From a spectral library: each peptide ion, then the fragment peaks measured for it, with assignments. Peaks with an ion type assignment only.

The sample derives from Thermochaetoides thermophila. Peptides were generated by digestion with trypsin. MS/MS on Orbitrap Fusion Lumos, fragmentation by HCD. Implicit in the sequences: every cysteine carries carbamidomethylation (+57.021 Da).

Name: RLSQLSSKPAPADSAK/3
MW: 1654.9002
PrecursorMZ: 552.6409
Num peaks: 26
216.1341 26 internal SK
284.1243 9 internal PAD
305.1808 10 y3
378.6974 20 y8++
442.1935 7 internal PADSA
442.7459 5 y9++
443.2497 6 y9++ isotope
452.2164 7 internal PAPAD
485.2829 19 b4
491.2455 6 y5
499.2932 7 b9++
534.8117 7 b10++
546.6365 7 prec-H2O+++
570.3698 9 a5
588.2982 60 y6
598.3671 21 b5
657.4026 5 a6
659.3330 9 y7
676.3654 9 b13++
685.3985 29 b6
744.4352 14 a7
754.4211 7 b7-H2O
755.4099 8 b15++
756.3879 100 y8
772.4308 53 b7
900.5261 35 b8
Match probability: 99%

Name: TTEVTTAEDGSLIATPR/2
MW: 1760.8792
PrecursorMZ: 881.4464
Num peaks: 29
183.1116 5 internal VT-H2O
185.0915 36 b2-H2O
201.1232 9 internal VT
203.1024 12 b2
231.0971 7 internal TE
272.1714 30 y2
312.1557 8 internal TEV-H2O
314.1342 46 b3-H2O
330.1644 6 internal TEV
332.1446 39 b3
373.2187 19 y3
403.2193 9 a4
413.2022 10 b4-H2O
431.2155 10 b4
444.2566 25 y4
532.2615 8 b5
557.3398 15 y5
670.4254 8 y6
686.3341 6 b7-H2O
757.4582 11 y7
814.4767 55 y8
929.5034 40 y9
1058.5471 79 y10
1129.5830 79 y11
1230.6312 67 y12
1313.6604 9 y13-H2O
1331.6788 100 y13
1430.7450 22 y14
1559.7997 9 y15
Match probability: 99%